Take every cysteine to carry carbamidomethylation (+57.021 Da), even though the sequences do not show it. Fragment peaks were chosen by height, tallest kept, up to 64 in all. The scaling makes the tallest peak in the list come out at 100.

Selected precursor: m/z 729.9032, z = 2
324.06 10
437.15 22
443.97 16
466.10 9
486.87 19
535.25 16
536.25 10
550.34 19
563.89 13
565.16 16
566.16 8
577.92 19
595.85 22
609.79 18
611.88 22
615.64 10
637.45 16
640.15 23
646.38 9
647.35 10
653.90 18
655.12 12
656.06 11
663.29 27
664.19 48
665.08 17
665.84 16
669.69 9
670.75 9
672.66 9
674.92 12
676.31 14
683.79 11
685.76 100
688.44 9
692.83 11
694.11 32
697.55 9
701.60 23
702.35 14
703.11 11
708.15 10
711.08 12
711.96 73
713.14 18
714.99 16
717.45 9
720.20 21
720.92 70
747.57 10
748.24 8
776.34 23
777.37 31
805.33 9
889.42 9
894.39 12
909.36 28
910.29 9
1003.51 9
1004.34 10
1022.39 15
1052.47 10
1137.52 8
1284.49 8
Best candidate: [Delta:H(2)C(2)]-LIALLSQEGADFR
Confidence: 90%
Measured neutral mass: 1457.792 Da
Order not fixed by the main ion series: L1-A3, G9-A10, F12-R13
Explained peaks: y3 at 437.15; y5 at 565.16; y6 at 694.11; y8 at 909.36; y9 at 1022.39; b3 at 324.06; b5 at 550.34; b6 at 637.45; b8 at 894.39; b11 at 1137.52; y7-NH3 at 805.33; precursor-H2O++ at 720.92; y8 13C at 910.29

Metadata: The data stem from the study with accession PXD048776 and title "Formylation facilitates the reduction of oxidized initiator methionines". Material from Escherichia coli was analysed. Conditions of this sample: method: C18 nanoLC, Orbitrap Fusion Lumos, positive mode, DDA CID. Proteins were proteolysed with trypsin. Fragmentation = CID. Fragment m/z values are accurate only to about 0.5.